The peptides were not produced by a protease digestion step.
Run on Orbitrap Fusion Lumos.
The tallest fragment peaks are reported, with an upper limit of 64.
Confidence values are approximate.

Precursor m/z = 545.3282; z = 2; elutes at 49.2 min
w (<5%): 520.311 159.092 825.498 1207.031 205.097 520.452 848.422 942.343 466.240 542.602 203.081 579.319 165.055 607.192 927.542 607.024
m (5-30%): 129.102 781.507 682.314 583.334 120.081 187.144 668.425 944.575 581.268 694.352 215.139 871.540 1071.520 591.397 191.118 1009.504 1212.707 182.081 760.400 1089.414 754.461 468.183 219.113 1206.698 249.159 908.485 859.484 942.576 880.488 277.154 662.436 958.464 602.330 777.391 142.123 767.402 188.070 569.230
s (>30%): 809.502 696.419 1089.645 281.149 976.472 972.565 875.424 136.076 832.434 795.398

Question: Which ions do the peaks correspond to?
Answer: 281.149 -> y2, 871.540 -> y7, 942.576 -> y8, 219.113 -> b2, 583.334 -> b5, 696.419 -> b6, 809.502 -> b7, 972.565 -> b8, 191.118 -> a2, 668.425 -> a6, 781.507 -> a7, 944.575 -> a8, 1089.645 -> p, 120.081 -> immonium F, 136.076 -> immonium Y

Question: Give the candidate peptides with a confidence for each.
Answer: FAKVHILYV (99%)

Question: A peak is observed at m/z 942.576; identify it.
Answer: m/z 942.576, ion y8, the last 8 residues (AKVHILYV), charge 1+.

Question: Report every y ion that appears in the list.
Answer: y2, y7 and y8.

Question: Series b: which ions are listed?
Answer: b2, b5, b6, b7 and b8.

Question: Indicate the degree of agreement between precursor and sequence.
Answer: The calculated m/z equals 545.3264; accordingly, the error equals +3.3 ppm.